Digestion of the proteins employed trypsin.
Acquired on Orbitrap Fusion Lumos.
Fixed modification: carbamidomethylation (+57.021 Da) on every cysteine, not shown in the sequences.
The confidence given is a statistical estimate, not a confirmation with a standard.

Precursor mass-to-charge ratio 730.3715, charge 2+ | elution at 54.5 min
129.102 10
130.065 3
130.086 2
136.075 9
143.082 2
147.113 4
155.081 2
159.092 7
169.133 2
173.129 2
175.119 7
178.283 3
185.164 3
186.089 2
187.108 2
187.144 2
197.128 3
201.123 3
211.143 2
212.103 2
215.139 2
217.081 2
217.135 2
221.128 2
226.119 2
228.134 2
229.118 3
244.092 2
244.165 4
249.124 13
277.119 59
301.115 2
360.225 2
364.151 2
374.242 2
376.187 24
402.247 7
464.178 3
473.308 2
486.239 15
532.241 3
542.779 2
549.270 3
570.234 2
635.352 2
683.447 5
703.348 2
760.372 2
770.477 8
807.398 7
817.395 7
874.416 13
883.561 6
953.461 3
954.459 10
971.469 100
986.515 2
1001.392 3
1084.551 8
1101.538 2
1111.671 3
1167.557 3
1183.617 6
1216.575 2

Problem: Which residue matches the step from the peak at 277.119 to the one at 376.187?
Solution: A residue mass of 99.068, that of valine (V), matches the observed gap of 99.068.

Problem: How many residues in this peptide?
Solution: Peptide length = 13 residues.

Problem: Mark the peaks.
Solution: [(155.081, "internal PG"), (159.092, "Imm-W"), (175.119, "y1"), (201.123, "internal EV-28"), (211.143, "internal LP"), (212.103, "internal PGG"), (228.134, "internal NL"), (229.118, "internal EV"), (249.124, "a2"), (277.119, "b2"), (376.187, "b3"), (402.247, "y3"), (486.239, "y9^2"), (542.779, "y10^2"), (570.234, "internal PGGGWD"), (703.348, "y5"), (760.372, "y6"), (817.395, "y7"), (874.416, "y8"), (953.461, "y9-18"), (971.469, "y9"), (1084.551, "y10"), (1183.617, "y11")]

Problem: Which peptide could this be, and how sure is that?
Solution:
* FEVLPGGGWDNLR (prob. 99%)

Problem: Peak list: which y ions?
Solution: y1, y3, y5, y6, y7, y8, y9, y10 and y11.

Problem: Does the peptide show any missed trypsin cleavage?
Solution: Missed cleavages: none.